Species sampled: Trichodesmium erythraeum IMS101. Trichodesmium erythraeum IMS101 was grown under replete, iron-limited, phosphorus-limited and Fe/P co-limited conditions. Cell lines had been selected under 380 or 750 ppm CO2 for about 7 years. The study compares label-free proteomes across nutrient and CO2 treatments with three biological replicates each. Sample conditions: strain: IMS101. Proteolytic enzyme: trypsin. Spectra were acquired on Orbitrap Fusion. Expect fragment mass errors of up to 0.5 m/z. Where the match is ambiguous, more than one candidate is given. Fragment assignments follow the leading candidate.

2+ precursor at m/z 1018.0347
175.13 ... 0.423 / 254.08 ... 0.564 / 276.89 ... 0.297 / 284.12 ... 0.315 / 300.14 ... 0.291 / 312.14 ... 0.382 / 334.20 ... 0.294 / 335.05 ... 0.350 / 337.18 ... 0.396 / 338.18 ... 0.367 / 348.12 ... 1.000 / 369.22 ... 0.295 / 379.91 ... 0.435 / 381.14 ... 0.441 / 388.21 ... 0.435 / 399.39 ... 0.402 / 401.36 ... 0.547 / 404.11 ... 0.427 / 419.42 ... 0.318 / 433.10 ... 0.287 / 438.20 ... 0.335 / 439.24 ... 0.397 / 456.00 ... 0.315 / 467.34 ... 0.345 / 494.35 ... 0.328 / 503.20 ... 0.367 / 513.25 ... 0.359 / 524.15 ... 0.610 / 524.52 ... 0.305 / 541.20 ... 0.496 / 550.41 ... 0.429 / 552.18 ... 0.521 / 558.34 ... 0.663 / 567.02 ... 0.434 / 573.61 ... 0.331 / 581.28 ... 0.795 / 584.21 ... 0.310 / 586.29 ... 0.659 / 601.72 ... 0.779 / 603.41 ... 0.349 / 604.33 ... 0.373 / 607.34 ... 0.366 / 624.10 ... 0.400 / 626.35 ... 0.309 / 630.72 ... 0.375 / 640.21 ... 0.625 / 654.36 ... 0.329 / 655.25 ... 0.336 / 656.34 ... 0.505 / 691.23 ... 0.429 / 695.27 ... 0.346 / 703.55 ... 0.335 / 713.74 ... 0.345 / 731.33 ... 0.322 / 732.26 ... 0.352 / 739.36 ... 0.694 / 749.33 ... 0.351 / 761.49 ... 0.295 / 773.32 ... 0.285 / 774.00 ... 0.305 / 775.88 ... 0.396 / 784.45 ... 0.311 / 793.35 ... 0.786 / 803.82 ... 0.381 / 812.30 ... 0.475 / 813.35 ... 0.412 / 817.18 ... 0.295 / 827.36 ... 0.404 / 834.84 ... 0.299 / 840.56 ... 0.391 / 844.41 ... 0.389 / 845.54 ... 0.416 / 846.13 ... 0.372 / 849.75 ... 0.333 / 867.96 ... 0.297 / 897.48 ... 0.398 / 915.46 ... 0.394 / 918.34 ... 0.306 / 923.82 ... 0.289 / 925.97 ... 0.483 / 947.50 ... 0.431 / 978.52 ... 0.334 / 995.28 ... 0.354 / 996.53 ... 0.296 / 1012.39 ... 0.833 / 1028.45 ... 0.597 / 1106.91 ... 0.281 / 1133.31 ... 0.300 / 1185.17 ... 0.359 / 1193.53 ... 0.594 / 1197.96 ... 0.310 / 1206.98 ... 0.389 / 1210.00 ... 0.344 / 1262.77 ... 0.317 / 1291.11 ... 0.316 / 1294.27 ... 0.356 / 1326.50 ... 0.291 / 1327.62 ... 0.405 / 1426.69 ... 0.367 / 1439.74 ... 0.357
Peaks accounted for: 348.12 b3, 388.21 y3, 503.20 y4, 703.55 y6, 978.52 y8, 276.89 b2
Interpretation: M[Oxidation]EAAILWLLQM[Oxidation]SLDQLK (fairly high)
Modified residues: oxidation on M1 and oxidation on M11
Calculated mass: 2034.0530 Da
Cleavages seen: 6 of 16
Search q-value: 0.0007
Protein match: UPF0754 membrane protein Tery_3973 (Tery_3973, Q10XM6)
Position in protein: 88-104
Residues the ladder does not order: M1-E2, A4-L9, Q10-M11, S12-L13, Q15-K17